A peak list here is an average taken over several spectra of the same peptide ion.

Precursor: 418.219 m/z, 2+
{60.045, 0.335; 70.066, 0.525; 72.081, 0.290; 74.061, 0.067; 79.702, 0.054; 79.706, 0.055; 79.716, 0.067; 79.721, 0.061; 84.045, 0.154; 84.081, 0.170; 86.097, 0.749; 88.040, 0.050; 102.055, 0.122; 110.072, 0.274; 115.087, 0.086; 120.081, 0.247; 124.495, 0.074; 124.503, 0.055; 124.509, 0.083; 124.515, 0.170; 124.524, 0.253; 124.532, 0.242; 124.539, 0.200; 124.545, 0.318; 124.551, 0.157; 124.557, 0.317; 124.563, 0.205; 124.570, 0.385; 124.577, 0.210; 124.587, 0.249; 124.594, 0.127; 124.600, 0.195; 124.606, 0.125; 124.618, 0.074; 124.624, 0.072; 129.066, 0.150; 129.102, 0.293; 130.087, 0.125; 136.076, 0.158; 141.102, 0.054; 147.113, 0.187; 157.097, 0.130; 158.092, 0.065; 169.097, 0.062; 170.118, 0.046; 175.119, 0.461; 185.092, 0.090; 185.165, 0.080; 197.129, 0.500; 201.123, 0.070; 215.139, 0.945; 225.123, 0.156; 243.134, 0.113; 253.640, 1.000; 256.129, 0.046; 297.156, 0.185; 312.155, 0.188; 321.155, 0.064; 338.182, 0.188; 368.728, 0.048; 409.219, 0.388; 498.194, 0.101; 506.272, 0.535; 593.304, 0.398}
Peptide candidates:
- EISPAYR: 0.99
Modified residues: none
Chemical formula: C37H58N10O12
Calculated mass: 834.4236 Da
Taxon: Escherichia coli
Residues whose order the peaks leave open: E1-I2
Matched peaks:
m/z 60.045: imm S
m/z 70.066: imm P
m/z 84.045: imm E-H2O
m/z 86.097: imm L/I
m/z 102.055: a1+
m/z 136.076: imm Y
m/z 141.102: PA-CO internal
m/z 157.097: SP-CO internal
m/z 158.092: y1-NH3+
m/z 169.097: PA internal
m/z 175.119: y1+
m/z 185.092: SP internal
m/z 201.123: IS internal
m/z 215.139: a2+
m/z 225.123: b2-H2O+
m/z 243.134: b2+
m/z 253.640: y4++
m/z 256.129: SPA internal
m/z 297.156: y5++
m/z 312.155: b3-H2O+
m/z 321.155: y2-NH3+
m/z 338.182: y2+
m/z 409.219: y3+
m/z 506.272: y4+
m/z 593.304: y5+

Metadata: Sample from Escherichia coli. These are HCD spectra.